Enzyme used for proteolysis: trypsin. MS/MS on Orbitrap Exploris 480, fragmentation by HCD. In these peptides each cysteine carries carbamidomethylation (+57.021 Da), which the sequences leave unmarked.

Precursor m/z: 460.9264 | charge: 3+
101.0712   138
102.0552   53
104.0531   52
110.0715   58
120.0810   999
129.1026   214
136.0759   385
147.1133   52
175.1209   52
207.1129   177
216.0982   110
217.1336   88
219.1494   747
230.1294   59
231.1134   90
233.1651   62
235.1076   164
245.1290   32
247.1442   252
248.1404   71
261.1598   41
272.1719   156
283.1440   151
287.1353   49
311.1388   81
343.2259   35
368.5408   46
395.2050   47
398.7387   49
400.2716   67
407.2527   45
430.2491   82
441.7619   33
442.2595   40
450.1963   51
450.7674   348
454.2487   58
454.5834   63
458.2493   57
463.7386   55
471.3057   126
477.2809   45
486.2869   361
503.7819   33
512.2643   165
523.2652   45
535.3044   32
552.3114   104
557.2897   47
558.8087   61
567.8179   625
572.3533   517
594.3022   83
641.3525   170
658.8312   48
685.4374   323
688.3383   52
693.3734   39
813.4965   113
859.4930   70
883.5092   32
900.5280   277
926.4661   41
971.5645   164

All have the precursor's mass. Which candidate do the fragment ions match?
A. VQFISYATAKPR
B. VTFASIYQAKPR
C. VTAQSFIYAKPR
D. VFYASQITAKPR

Option D, VFYASQITAKPR.

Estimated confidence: confident
Marked peaks:
- 175.1209: y1+
- 272.1719: y2+
- 400.2716: y3+
- 471.3057: y4+
- 572.3533: y5+
- 685.4374: y6+
- 343.2259: y6++
- 813.4965: y7+
- 407.2527: y7++
- 900.5280: y8+
- 450.7674: y8++
- 971.5645: y9+
- 486.2869: y9++
- 567.8179: y10++
- 641.3525: y11++
- 247.1442: b2+
- 398.7387: y7-NH3++
- 883.5092: y8-NH3+
- 441.7619: y8-H2O++
- 442.2595: y8-NH3++
- 477.2809: y9-H2O++
- 558.8087: y10-H2O++
- 219.1494: a2+
- 207.1129: int. YA-CO
- 216.0982: int. SQ
- 235.1076: int. YA
- 283.1440: int. FY-CO
- 287.1353: int. ASQ
- 311.1388: int. FY
- 450.1963: int. YASQ
- 101.0712: imm. Q
- 120.0810: imm. F
- 136.0759: imm. Y